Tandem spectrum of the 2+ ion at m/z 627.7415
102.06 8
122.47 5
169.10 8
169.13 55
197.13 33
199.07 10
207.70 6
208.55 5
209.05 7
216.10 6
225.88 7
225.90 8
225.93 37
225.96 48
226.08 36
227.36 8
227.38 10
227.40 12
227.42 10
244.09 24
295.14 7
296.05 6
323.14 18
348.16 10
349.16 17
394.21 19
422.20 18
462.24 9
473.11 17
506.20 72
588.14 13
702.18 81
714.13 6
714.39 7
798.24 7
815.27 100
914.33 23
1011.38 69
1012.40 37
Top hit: ENPVINDC[Methylthio]C[Methylthio]R
Reliability: secure, 99%
Modifications: methylthio (MMTS) blocking on C8 and methylthio (MMTS) blocking on C9; Elemental formula: C47H79N15O17S4; Precursor mass error: +1.9 ppm; Explained intensity: 66%; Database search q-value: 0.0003; Protein match: TRPM8 channel-associated factor 1 (TCAF1, Q9Y4C2); Observed mass: 1253.468 Da; Order taken from the database: E1-N2, C8-R10
Annotated peaks:
  473.11 y3
  588.14 y4
  702.18 y5
  815.27 y6
  914.33 y7
  1011.38 y8
  506.20 y8^2
  244.09 b2
  798.24 y6-NH3
  226.08 b2-H2O
  323.14 b3-H2O
  422.20 b4-H2O
  102.06 a1
  216.10 a2
  169.13 int. PV-CO
  197.13 int. PV

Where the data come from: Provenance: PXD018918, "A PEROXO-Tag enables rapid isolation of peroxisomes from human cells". The sample analysed here came from Homo sapiens. Recorded for this sample: strain: HEK293T; material: whole-cell lysate; extract: none (whole-cell digest); pool: Control-PEROXO and HA-PEROXO cells combined, high pH fractionated. Peptides were produced with trypsin as the protease. The instrument used was Q Exactive HF-X.